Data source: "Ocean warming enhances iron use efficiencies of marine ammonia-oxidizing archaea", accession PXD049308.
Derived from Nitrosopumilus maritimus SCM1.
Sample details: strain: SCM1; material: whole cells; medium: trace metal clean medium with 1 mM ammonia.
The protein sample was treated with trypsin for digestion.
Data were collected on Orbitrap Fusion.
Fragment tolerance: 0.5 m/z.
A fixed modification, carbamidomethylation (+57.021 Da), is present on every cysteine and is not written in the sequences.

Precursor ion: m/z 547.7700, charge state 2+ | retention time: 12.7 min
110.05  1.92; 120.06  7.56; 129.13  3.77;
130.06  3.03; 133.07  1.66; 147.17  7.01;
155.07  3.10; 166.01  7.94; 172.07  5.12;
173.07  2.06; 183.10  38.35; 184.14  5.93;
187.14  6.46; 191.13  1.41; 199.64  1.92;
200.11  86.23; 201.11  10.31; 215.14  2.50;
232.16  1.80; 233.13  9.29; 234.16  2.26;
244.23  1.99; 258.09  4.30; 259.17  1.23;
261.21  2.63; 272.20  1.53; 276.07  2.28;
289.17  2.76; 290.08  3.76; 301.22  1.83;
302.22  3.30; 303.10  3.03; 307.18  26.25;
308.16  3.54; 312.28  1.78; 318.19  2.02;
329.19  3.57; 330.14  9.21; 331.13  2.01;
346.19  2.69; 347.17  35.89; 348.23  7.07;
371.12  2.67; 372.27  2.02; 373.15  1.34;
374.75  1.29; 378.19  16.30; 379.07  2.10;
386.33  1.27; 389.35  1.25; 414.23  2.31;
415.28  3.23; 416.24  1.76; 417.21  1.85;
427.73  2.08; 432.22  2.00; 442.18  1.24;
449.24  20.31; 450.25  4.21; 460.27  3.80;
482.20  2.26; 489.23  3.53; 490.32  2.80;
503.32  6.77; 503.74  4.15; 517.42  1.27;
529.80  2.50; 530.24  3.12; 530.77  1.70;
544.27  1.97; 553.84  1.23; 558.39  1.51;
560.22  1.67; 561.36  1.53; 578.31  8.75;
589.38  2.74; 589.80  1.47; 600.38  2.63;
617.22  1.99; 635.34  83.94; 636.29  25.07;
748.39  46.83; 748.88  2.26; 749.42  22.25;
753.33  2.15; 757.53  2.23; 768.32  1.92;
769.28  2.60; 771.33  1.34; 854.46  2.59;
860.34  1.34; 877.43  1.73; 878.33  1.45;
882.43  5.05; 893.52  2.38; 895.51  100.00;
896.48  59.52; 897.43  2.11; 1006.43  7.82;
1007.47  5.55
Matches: {"AQFLGEAACK": "99%"}
Mods: only the fixed ones
Calculated mass: 1093.5226 Da
Bonds covered: 8 of 9
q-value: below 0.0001
Protein match: DNA-directed RNA polymerase subunit beta (Nmar_0347, A9A459)
Protein positions: 312-321
Species: Nitrosopumilus maritimus
Observed mass: 1093.525 Da
Residues the ladder does not order: A1-Q2
Fragment annotation: 895.51 is y8+ | 200.11 is b2+ | 635.34 is y6+ | 896.48 is y8+ iso1 | 748.39 is y7+ | 183.10 is b2-NH3+ | 347.17 is b3+ | 307.18 is y2+ | 636.29 is y6+ iso1 | 449.24 is y4+ | 378.19 is y3+ | 330.14 is b3-NH3+ | 578.31 is y5+ | 120.06 is F immonium | 147.17 is y1+ | 172.07 is a2+ | 450.25 is y4+ iso1 | 460.27 is b4+ | 129.13 is y1-H2O+ | 329.19 is b3-H2O+ | 289.17 is y2-H2O+ | 379.07 is y3+ iso1 | 318.19 is y6++